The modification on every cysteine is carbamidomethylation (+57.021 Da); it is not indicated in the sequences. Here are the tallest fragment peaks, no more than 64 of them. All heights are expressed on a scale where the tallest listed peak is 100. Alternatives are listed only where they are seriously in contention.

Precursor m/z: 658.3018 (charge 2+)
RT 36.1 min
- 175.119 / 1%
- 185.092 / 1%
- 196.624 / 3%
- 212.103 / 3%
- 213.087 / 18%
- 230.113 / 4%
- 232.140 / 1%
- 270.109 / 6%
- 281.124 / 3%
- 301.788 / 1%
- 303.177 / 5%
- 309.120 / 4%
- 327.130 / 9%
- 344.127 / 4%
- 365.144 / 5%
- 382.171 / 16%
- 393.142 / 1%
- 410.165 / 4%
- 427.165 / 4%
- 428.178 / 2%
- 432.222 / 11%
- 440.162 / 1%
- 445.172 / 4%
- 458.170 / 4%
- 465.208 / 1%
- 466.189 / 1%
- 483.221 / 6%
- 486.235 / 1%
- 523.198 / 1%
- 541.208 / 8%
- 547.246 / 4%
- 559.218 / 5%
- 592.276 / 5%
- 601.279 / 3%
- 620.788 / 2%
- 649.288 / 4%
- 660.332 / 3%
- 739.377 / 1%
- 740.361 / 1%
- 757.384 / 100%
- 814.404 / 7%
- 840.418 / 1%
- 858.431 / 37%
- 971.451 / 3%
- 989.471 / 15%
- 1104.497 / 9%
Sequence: GGPDMTPLDEAGR, firm, 99%
Modifications: none; Monoisotopic mass: 1314.5874 Da; Precursor error: +1.2 ppm; Bonds covered: 11 of 12; Taxon: Sordaria macrospora; Order not fixed by the main ion series: none
Peak annotations: 175.119 (y1), 185.092 (PD-CO internal), 212.103 (b3), 213.087 (PD internal), 232.140 (y2), 270.109 (GPD internal), 303.177 (y3), 309.120 (b4-H2O), 327.130 (b4), 344.127 (PDM internal), 432.222 (y4), 440.162 (b5-H2O), 445.172 (PDMT internal), 458.170 (b5), 486.235 (y9-H2O 2+), 541.208 (b6-H2O), 547.246 (y5), 559.218 (b6), 592.276 (y11-H2O 2+), 601.279 (y11 2+), 620.788 (y12-H2O 2+), 660.332 (y6), 739.377 (y7-H2O), 740.361 (y7-NH3), 757.384 (y7), 840.418 (y8-H2O), 858.431 (y8), 989.471 (y9), 1104.497 (y10)

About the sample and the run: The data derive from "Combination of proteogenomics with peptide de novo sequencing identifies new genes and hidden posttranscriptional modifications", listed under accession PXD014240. Source organism: Sordaria macrospora. Sample details: strain: R19027 (wild type); genotype: wild type; genome: PRJNA391581; material: mycelium; time: 7 days; medium: BMM liquid medium; method: trypsin digestion, pH 8. The peptides result from digestion with trypsin.